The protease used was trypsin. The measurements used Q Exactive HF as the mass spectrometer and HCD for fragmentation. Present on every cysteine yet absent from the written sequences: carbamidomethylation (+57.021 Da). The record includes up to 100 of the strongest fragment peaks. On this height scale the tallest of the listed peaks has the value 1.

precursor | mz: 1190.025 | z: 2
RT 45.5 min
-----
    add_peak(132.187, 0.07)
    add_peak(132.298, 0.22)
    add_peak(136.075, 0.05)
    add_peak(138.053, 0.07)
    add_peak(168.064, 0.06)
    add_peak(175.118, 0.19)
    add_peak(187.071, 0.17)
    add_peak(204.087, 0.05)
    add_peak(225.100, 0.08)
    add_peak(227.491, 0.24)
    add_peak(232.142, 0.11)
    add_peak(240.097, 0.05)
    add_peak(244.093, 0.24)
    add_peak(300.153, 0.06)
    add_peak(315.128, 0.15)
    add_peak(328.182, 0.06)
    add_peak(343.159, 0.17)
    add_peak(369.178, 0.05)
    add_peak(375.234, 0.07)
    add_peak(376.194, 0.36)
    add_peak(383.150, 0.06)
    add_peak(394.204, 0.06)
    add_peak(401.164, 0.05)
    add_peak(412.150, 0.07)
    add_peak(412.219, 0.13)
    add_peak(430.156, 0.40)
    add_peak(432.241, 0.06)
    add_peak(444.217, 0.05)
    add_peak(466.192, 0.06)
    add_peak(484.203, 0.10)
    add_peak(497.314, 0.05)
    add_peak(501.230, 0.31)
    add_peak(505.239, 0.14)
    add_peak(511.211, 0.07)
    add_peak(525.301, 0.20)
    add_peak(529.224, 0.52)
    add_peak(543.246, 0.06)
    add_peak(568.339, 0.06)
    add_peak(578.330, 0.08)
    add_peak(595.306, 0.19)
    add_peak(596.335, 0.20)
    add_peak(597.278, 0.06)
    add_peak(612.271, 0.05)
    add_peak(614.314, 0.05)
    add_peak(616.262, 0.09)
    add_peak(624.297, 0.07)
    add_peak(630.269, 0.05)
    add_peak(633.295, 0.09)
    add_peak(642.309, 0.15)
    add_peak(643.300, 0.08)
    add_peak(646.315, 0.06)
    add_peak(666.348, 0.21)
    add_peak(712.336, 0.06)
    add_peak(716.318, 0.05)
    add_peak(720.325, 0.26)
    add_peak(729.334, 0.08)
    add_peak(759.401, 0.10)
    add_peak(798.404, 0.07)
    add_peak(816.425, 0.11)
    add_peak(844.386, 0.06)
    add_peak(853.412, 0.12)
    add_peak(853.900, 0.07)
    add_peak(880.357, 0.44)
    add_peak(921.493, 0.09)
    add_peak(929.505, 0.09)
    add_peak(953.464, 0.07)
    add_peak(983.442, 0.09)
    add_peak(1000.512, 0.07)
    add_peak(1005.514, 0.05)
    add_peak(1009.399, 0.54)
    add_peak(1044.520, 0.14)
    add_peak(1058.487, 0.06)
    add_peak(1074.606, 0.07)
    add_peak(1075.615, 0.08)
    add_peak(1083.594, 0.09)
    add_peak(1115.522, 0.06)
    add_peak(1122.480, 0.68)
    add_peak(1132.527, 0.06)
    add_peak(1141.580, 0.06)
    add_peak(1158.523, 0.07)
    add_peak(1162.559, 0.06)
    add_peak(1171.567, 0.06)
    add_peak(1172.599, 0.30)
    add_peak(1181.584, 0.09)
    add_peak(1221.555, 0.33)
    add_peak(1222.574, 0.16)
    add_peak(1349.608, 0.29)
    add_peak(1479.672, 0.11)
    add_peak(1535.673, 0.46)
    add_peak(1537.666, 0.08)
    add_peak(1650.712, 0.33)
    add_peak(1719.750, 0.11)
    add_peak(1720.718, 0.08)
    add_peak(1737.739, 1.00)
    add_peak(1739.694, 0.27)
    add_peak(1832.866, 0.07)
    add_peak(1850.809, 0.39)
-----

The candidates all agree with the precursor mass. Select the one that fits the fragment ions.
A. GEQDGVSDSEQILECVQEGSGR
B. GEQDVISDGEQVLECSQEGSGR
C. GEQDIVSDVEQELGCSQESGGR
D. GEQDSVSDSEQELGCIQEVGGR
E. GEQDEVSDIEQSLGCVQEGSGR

Candidate B. The b and y ion matches total 10 for A, 21 for B, 16 for C, 6 for D and 8 for E.

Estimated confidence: almost certain
Peak annotations: {"175.118": "y1", "232.142": "y2", "376.194": "y4", "505.239": "y5", "633.295": "y6", "720.325": "y7", "880.357": "y8", "1009.399": "y9", "1122.480": "y10", "1221.555": "y11", "1349.608": "y12", "1535.673": "y14", "1650.712": "y15", "1737.739": "y16", "1850.809": "y17", "187.071": "b2", "315.128": "b3", "430.156": "b4", "529.224": "b5", "642.309": "b6", "729.334": "b7", "616.262": "y6-NH3", "1720.718": "y16-NH3", "412.150": "b4-H2O", "511.211": "b5-H2O", "624.297": "b6-H2O", "501.230": "a5", "614.314": "a6", "244.093": "int(QD)", "343.159": "int(QDV)"}